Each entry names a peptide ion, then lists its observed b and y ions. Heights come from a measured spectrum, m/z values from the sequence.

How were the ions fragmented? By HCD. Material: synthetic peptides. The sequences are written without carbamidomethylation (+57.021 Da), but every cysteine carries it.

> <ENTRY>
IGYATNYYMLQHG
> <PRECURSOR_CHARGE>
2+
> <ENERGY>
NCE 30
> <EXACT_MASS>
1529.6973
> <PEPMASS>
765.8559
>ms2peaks
    pk 171.1128 237 (b2+)
    pk 213.0982 999 (y2+)
    pk 334.1761 723 (b3+)
    pk 341.1568 338 (y3+)
    pk 405.2133 189 (b4+)
    pk 454.2408 412 (y4+)
    pk 585.2814 579 (y5+)
    pk 620.3038 128 (b6+)
    pk 748.3447 906 (y6+)
    pk 911.4080 415 (y7+)
    pk 1025.4509 452 (y8+)
    pk 1126.4987 568 (y9+)
    pk 1197.5358 367 (y10+)
    pk 1417.6205 133 (y12+)
$$$$

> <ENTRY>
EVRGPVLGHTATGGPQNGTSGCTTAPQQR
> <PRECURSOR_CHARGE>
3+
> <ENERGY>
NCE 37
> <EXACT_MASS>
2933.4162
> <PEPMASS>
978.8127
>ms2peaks
    pk 175.1190 298 (y1+)
    pk 303.1775 98 (y2+)
    pk 385.2194 138 (b3+)
    pk 473.2669 290 (b9++)
    pk 523.7907 316 (b10++)
    pk 528.2889 999 (y4+)
    pk 599.3260 299 (y5+)
    pk 638.3439 401 (b13++)
    pk 638.3621 401 (b6+)
    pk 666.8546 140 (b14++)
    pk 700.3737 275 (y6+)
    pk 751.4461 378 (b7+)
    pk 801.4213 232 (y7+)
    pk 808.4676 989 (b8+)
    pk 945.5265 343 (b9+)
    pk 961.4520 184 (y8+)
    pk 1018.4734 370 (y9+)
    pk 1046.5741 142 (b10+)
    pk 1105.5055 565 (y10+)
    pk 1117.6113 164 (b11+)
    pk 1206.5531 118 (y11+)
    pk 1263.5746 541 (y12+)
    pk 1275.6804 147 (b13+)
    pk 1332.7019 194 (b14+)
    pk 1377.6176 315 (y13+)
    pk 1602.7289 131 (y15+)
    pk 1659.7504 84 (y16+)
$$$$

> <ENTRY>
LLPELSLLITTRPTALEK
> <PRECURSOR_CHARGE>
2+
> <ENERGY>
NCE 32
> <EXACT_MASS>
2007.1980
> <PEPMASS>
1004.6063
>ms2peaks
    pk 147.1128 36 (y1+)
    pk 227.1754 58 (b2+)
    pk 276.1554 29 (y2+)
    pk 389.2395 17 (y3+)
    pk 453.2708 57 (b4+)
    pk 460.2766 15 (y4+)
    pk 566.3548 23 (b5+)
    pk 653.3868 127 (b6+)
    pk 658.3770 67 (y6+)
    pk 678.4165 17 (y12++)
    pk 721.9325 25 (y13++)
    pk 766.4709 62 (b7+)
    pk 778.4745 95 (y14++)
    pk 814.4781 35 (y7+)
    pk 842.9958 26 (y15++)
    pk 879.5550 27 (b8+)
    pk 891.5222 999 (y16++)
    pk 915.5258 53 (y8+)
    pk 948.0642 57 (y17++)
    pk 1016.5735 251 (y9+)
    pk 1129.6576 279 (y10+)
    pk 1242.7416 280 (y11+)
    pk 1350.8356 34 (b12+)
    pk 1355.8257 114 (y12+)
    pk 1442.8577 210 (y13+)
    pk 1555.9418 71 (y14+)
    pk 1684.9844 32 (y15+)
    pk 1733.0571 15 (b16+)
    pk 1782.0371 110 (y16+)
    pk 1862.0997 14 (b17+)
$$$$